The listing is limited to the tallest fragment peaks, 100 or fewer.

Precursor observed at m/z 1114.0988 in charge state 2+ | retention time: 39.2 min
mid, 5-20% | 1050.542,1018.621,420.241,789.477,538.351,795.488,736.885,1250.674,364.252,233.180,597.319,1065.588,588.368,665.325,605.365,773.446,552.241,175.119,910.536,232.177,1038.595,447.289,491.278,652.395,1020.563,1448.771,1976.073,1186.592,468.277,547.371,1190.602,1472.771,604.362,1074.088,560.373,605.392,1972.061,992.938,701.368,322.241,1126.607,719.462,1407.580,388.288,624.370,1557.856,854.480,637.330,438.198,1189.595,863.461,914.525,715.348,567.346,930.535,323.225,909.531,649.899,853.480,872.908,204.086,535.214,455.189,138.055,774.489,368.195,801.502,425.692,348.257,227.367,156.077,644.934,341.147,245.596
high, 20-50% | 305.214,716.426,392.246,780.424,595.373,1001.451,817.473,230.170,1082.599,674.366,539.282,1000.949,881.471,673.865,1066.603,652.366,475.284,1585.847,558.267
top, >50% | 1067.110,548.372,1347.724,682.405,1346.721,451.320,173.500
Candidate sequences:
  [TMTpro]-SM[Oxidation]LQTPPDQNLSGSK[TMTpro] (confidence 0.99)
Chemical formula: C82[13C]14H161N21[15N]4O32S; Monoisotopic mass: 2226.1811 Da; Mass error: +0.9 ppm; Backbone bonds with an ion: 12 of 14; Protein: Serine/arginine repetitive matrix 2 (Srrm2, A0A8I6A2Y2); Protein positions: 971-985; Protein's organism: Rattus norvegicus; Order taken from the database: P6-D8
Fragment annotation: 451.320 is y1, 538.351 is y2, 595.373 is y3, 682.405 is y4, 795.488 is y5, 909.531 is y6, 1346.721 is y10, 673.865 is y10++, 392.246 is b1, 539.282 is b2, 652.366 is b3, 780.424 is b4, 881.471 is b5, 1190.602 is b8, 1020.563 is y7-NH3, 475.284 is b2-CH4SO, 588.368 is b3-CH4SO, 716.426 is b4-CH4SO, 817.473 is b5-CH4SO, 863.461 is b5-H2O, 914.525 is b6-CH4SO, 1126.607 is b8-CH4SO, 364.252 is a1, 624.370 is a3, 853.480 is a5, 341.147 is internal-PDQ, 438.198 is internal-PPDQ, 455.189 is internal-PDQN, 552.241 is internal-PPDQN, 665.325 is internal-PPDQNL, 305.214 is tag ion, 674.366 is y10++ M+1, 1347.724 is y10 M+1

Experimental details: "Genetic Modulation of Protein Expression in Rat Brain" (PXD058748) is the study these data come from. The sample was taken from Rattus norvegicus. The digest was prepared with trypsin. Instrument used: Orbitrap Fusion. Fragmentation used: HCD.